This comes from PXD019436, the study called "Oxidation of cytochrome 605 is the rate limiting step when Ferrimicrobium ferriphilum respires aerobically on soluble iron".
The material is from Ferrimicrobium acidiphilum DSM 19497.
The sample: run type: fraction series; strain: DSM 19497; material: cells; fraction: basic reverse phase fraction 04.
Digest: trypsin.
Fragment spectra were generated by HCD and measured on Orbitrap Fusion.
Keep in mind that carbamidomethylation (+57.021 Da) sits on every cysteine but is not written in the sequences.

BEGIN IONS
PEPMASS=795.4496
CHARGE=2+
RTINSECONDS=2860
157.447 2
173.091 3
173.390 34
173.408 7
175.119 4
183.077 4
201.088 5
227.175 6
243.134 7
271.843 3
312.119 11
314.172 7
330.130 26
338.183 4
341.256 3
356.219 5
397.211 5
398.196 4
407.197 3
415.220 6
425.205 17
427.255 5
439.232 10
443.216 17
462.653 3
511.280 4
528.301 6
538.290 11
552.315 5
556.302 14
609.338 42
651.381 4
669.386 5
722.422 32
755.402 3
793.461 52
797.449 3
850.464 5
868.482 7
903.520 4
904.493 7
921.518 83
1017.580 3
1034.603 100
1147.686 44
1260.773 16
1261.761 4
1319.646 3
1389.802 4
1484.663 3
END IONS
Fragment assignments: 175.119 [y1 +R] | 338.183 [y2 +Y] | 439.232 [y3 +T] | 552.315 [y4 +L] | 609.338 [y5 +G] | 722.422 [y6 +L] | 793.461 [y7 +A] | 921.518 [y8 +Q] | 1034.603 [y9 +L] | 1147.686 [y10 +L] | 1260.773 [y11 +L] | 1389.802 [y12 +E] | 201.088 [b2 +Q[+0.9840]A] | 330.130 [b3 +E] | 443.216 [b4 +L] | 556.302 [b5 +L] | 669.386 [b6 +L] | 797.449 [b7 +Q] | 868.482 [b8 +A] | 904.493 [y8-NH3] | 1017.580 [y9-NH3] | 183.077 [b2-H2O] | 312.119 [b3-H2O] | 425.205 [b4-H2O] | 538.290 [b5-H2O] | 651.381 [b6-H2O] | 850.464 [b8-H2O] | 173.091 [a2] | 415.220 [a4] | 528.301 [a5] | 227.175 [LL internal] | 243.134 [EL internal] | 314.172 [AEL internal] | 356.219 [ELL internal] | 427.255 [AELL internal]
Match: Q[+0.9840]AELLLQALGLTYR, probability 0.99
Modified residues: deamidation on Q1 | Theoretical neutral mass: 1588.8825 Da | Explained intensity: 87% | Protein match: Serine--tRNA ligase (serS, A0A0D8FR43) | Order not fixed by the main ion series: Q1-A2